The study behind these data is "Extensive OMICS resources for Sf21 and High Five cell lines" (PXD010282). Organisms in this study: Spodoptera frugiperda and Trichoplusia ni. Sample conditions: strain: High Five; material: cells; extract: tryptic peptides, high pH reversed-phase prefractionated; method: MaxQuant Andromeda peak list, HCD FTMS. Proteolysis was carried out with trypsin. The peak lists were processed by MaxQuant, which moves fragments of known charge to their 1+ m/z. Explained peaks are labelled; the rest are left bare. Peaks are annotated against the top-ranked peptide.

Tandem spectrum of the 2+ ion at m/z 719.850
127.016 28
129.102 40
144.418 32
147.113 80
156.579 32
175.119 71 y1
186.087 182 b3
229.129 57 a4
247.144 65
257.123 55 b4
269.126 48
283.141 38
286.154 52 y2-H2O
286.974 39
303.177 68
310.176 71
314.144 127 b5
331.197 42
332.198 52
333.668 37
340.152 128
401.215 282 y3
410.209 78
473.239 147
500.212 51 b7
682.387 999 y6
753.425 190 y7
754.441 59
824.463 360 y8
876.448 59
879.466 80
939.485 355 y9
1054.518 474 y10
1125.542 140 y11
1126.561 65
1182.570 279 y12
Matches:
* AGGAGADDAAPALPER, almost certain, 99%
Modified residues: none
Chemical formula: C59H95N19O23
Theoretical neutral mass: 1437.6848 Da
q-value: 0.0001
Organism: Trichoplusia ni
Observed mass: 1437.685 Da